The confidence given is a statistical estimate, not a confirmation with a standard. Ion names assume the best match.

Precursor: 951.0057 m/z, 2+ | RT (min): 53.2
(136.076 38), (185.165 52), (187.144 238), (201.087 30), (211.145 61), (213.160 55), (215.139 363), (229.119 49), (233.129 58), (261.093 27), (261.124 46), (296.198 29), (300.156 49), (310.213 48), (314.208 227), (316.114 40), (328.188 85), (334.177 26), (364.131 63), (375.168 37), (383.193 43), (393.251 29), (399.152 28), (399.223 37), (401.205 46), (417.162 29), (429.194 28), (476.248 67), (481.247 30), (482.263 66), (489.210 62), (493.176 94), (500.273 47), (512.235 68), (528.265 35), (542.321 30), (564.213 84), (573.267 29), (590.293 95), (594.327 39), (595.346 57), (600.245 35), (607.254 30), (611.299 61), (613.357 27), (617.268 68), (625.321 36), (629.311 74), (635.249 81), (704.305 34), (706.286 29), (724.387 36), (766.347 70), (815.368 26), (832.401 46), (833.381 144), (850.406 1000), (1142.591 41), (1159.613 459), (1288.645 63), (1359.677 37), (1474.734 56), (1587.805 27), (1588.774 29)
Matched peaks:
476.248,y4
590.293,y5 +N
850.406,y7 +PY
1159.613,y10 +PLV
1288.645,y11 +E
1587.805,y14 +IDA
215.139,b2 +TI
314.208,b3 +V
542.321,b5 +ID
613.357,b6 +A
573.267,y5-NH3
832.401,y7-H2O
833.381,y7-NH3
1142.591,y10-NH3
296.198,b3-H2O
595.346,b6-H2O
724.387,b7-H2O
187.144,a2
185.165,internal IV-CO
201.087,internal AE
211.145,internal PL
213.160,internal IV
229.119,internal ID
233.129,internal PY-CO
261.124,internal PY
300.156,internal IDA
310.213,internal PLV
316.114,internal DAE
328.188,internal VID
375.168,internal PYN
399.223,internal VIDA
489.210,internal PYNN
617.268,internal PYNNQ
704.305,internal PYNNQS
136.076,imm(Y)
Candidates:
1. TIVIDAEPLVPYNNQSK	high
Mods: none; Calculated monoisotopic mass: 1899.9942 Da; Mass error: +1.4 ppm; Share of listed intensity explained: 74%; Bond coverage: 8 of 16; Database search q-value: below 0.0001; Precursor neutral mass: 1899.997 Da

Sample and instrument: Protease for the digest: trypsin. Which fragmentation method? HCD.